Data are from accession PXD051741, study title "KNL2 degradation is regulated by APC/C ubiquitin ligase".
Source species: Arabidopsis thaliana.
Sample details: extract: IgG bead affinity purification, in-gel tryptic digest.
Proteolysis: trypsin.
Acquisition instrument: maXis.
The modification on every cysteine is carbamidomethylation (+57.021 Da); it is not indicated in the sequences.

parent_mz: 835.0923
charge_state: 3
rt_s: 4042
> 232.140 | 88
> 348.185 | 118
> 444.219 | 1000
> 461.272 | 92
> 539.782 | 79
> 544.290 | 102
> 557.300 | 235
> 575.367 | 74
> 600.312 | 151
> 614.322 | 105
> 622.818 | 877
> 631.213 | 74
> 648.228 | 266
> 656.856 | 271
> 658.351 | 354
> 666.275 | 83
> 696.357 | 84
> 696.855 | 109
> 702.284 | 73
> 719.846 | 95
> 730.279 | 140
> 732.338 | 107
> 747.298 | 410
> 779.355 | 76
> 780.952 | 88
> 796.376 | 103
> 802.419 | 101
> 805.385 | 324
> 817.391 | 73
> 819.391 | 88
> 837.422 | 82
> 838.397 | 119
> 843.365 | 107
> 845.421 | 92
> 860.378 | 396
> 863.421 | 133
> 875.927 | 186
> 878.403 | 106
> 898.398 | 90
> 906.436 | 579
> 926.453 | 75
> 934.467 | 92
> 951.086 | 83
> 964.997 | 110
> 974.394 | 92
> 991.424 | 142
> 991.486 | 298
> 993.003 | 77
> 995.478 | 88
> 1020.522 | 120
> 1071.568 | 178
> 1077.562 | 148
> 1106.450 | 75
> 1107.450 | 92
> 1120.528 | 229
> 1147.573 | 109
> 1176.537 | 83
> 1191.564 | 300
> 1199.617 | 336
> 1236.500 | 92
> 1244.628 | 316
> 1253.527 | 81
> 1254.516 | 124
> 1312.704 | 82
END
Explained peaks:
348.185 → y(3) +SNK
461.272 → y(4) +L
863.421 → y(7) +CEI
934.467 → y(8) +A
991.486 → y(9) +G
1120.528 → y(10) +E
1191.564 → y(11) +A
1071.568 → b(9)
1199.617 → b(10) +Q
600.312 → b(10)^2
1312.704 → b(11) +I
656.856 → b(11)^2
845.421 → y(7)-H2O
Candidate sequences:
1. VIFADHQFLQIAEGACEILSNK, probability 90%
Monoisotopic mass: 2502.2577 Da
Error: -1.0 ppm
Explained intensity: 21%
Measured neutral mass: 2502.255 Da
Order not shown by the fragments: V1-L9, C16-I18, S20-K22